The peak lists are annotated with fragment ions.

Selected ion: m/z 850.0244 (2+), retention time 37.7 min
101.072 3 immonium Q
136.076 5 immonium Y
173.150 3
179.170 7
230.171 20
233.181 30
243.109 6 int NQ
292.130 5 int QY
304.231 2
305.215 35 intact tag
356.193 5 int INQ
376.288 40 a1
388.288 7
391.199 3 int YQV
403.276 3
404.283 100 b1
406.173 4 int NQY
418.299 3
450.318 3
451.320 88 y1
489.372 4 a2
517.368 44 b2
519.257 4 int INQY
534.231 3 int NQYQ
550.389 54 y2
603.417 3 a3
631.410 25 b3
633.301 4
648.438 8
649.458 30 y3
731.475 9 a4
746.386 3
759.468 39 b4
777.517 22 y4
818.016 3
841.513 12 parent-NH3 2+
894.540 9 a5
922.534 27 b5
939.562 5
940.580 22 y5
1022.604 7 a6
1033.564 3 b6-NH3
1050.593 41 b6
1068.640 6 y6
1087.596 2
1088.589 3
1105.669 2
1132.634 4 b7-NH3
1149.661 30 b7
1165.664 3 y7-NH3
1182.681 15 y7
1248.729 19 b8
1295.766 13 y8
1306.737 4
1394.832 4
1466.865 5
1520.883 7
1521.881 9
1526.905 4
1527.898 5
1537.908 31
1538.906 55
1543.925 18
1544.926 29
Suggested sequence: (+304.21)-VINQYQVVK(+304.21)
Match confidence: 99%
Chemical formula: C66[13C]14H133N15[15N]4O20 | Explained intensity: 73% | Cleavages seen: 8 of 8 | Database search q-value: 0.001 | Source protein: Ubiquitin carboxyl-terminal hydrolase 10 (USP10, Q14694) | Position in protein: 772-780 | Species: Homo sapiens | Stretches of unproven order: none

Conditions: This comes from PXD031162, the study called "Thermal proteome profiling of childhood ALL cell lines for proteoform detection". The biological material was derived from Homo sapiens. The sample: material: cells; health: childhood B cell precursor acute lymphoblastic leukemia; extract: soluble protein after heat treatment; fraction: 56. The enzyme used for digestion was trypsin. The peptide ions were fragmented by HCD; the mass spectrometer was Q Exactive HF.